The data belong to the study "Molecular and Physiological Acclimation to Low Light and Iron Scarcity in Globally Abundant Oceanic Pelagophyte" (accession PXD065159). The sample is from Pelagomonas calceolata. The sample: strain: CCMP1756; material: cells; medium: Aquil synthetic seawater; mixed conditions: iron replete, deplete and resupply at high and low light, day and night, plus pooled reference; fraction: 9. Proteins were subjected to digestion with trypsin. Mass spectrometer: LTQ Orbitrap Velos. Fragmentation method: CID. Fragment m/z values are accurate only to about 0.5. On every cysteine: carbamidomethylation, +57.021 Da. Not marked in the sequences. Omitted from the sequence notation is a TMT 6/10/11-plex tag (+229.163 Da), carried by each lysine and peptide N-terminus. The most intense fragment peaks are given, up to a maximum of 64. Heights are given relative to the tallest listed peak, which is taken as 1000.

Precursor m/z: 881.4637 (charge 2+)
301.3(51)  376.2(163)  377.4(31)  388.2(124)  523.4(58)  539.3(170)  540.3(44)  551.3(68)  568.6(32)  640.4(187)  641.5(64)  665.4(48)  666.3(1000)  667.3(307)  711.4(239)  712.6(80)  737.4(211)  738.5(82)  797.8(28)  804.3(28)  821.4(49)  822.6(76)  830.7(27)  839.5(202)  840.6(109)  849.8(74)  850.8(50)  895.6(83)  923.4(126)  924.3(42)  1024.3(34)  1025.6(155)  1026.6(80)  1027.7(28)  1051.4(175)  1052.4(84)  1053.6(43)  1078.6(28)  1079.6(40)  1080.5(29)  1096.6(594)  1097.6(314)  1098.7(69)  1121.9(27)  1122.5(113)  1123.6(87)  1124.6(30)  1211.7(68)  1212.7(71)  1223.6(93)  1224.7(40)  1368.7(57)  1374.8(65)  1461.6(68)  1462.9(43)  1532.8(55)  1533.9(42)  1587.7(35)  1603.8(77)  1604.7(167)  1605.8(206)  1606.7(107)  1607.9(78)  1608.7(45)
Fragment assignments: 301.3: b1+ | 376.2: y1+ | 377.4: y1+ iso1 | 388.2: b2+ | 523.4: a3+ | 539.3: y2+ | 540.3: y2+ iso1 | 551.3: b3+ | 640.4: y3+ | 641.5: y3+ iso1 | 666.3: b4+ | 667.3: b4+ iso1 | 711.4: y4+ | 712.6: y4+ iso1 | 737.4: b5+ | 738.5: b5+ iso1 | 821.4: y5-H2O+ | 839.5: y5+ | 840.6: y5+ iso1 | 923.4: b6+ | 924.3: b6+ iso1 | 1025.6: y6+ | 1026.6: y6+ iso1 | 1051.4: b7+ | 1052.4: b7+ iso1 | 1078.6: y7-H2O+ | 1079.6: y7-NH3+ | 1080.5: y7-NH3+ iso1 | 1096.6: y7+ | 1097.6: y7+ iso1 | 1122.5: b8+ | 1123.6: b8+ iso1 | 1211.7: y8+ | 1223.6: b9+ | 1224.7: b9+ iso1 | 1368.7: b10-H2O+ | 1461.6: y10+
Match: ASYDAWQATYK
Match confidence: secure, 99%
PTMs: only the fixed ones
Calculated mass: 1760.9139 Da
Explained intensity: 76%
Cleavages seen: 10 of 10
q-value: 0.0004
Precursor neutral mass: 1760.913 Da
Residues whose order the peaks leave open: none